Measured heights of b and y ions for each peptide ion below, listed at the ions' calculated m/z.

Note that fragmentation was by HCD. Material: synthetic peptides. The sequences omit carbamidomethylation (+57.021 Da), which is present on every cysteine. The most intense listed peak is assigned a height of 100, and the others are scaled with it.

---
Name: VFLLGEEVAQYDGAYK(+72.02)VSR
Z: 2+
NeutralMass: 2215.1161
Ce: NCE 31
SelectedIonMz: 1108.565
mzs: [175.119, 247.144, 262.151, 360.228, 361.219, 473.312, 561.336, 659.376, 665.325, 788.419, 795.436, 852.457, 887.487, 1130.548, 1258.606, 1329.643, 1428.712, 1492.732, 1557.754, 1655.795, 1686.797, 1743.818, 1856.902]
intensities: [81, 100, 61, 33, 67, 9, 36, 6, 17, 37, 17, 41, 23, 26, 4, 88, 89, 58, 32, 8, 6, 4, 12]
ion: ["y1", "b2", "y2", "b3", "y3", "b4", "y4", "b6", "y11^2", "b7", "y6", "y7", "b8", "y9", "y10", "y11", "y12", "b14", "y13", "b15", "y14", "y15", "y16"]

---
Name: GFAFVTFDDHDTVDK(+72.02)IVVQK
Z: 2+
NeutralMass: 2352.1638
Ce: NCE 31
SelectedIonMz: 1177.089
mzs: [147.113, 205.097, 275.171, 276.134, 374.240, 423.203, 473.308, 522.271, 586.392, 623.319, 677.291, 677.372, 726.825, 734.886, 770.387, 784.339, 786.508, 792.399, 865.933, 884.397, 885.414, 901.535, 916.457, 940.939, 965.991, 990.473, 1000.441, 1000.604, 1039.526, 1040.007, 1075.044, 1101.651, 1137.500, 1148.578, 1216.678, 1252.527, 1353.575, 1353.737, 1452.643, 1468.764, 1567.670, 1583.791, 1730.859, 1767.786, 1831.907, 1880.870, 1930.976, 1979.938]
intensities: [22, 27, 69, 100, 91, 54, 67, 42, 22, 16, 1, 4, 3, 7, 5, 8, 35, 5, 13, 61, 6, 15, 39, 20, 16, 1, 4, 3, 24, 13, 6, 13, 17, 1, 12, 11, 5, 17, 18, 7, 24, 22, 25, 24, 29, 18, 8, 15]
ion: ["y1", "b2", "y2", "b3", "y3", "b4", "y4", "b5", "y5", "b6", "b12^2", "y11^2", "b13^2", "y12^2", "b7", "b14^2", "y6", "y13^2", "y14^2", "b15^2", "b8", "y7", "y15^2", "b16^2", "y16^2", "b17^2", "b9", "y8", "y17^2", "b18^2", "y18^2", "y9", "b10", "y19^2", "y10", "b11", "b12", "y11", "b13", "y12", "b14", "y13", "y14", "b15", "y15", "b16", "y16", "b17"]

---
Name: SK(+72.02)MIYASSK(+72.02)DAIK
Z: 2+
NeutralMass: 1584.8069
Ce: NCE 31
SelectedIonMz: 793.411
mzs: [147.113, 288.155, 331.234, 367.208, 419.196, 446.261, 527.774, 532.280, 628.297, 646.377, 649.837, 695.343, 733.409, 766.380, 820.441, 853.412, 891.478, 1054.542, 1167.626, 1255.588, 1298.666]
intensities: [5, 100, 5, 1, 64, 8, 1, 8, 1, 4, 1, 2, 6, 1, 21, 1, 25, 48, 18, 1, 21]
ion: ["y1", "b2", "y3", "y6^2", "b3", "y4", "y9^2", "b4", "b10^2", "y5", "y11^2", "b5", "y6", "b6", "y7", "b7", "y8", "y9", "y10", "b10", "y11"]